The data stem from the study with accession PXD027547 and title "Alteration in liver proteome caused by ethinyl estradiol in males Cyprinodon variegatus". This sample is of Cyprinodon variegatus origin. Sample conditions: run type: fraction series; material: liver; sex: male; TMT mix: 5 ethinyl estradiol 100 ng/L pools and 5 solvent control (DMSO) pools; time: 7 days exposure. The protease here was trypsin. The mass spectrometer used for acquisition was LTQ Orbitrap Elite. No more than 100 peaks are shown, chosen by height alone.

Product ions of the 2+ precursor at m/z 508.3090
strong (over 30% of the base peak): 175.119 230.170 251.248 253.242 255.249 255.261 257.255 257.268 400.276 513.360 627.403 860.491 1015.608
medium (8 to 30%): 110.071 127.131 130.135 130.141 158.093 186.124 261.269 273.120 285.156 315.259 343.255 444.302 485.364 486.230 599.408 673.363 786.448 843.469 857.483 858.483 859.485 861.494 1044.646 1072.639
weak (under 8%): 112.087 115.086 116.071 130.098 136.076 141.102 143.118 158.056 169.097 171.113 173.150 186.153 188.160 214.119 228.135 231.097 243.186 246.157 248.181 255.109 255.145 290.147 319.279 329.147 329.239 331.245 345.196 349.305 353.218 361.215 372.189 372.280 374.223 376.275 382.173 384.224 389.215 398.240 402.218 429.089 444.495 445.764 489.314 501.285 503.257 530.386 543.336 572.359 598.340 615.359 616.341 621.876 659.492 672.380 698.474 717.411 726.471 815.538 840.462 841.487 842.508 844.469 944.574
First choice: [TMT6plex]-LGINVDR
Posterior probability: 99%
Also possible: none in contention
Precursor mass error: +0.9 ppm
Matched intensity: 42%
Bonds covered: 6 of 6
Protein match: NADH dehydrogenase [ubiquinone] iron-sulfur protein 5 (A0A3Q2DDH7)
Position in protein: 10-16
Protein's organism: Cyprinodon variegatus
Stretches of unproven order: none
Marked peaks: y1 at 175.119; y2 at 290.147; y3 at 389.215; y4 at 503.257; y5 at 616.341; y6 at 673.363; b1 at 343.255; b2 at 400.276; b3 at 513.360; b4 at 627.403; b5 at 726.471; y1-NH3 at 158.093; y2-NH3 at 273.120; y3-NH3 at 372.189; y4-NH3 at 486.230; a1 at 315.259; a2 at 372.280; a3 at 485.364; a4 at 599.408; a5 at 698.474; p at 1015.608; int. GIN at 285.156; int. NVD at 329.147; int. GINV at 384.224; R-NH3 immonium at 112.087; whole tag at 230.170; reporter at 127.131; reporter at 130.135; reporter at 130.141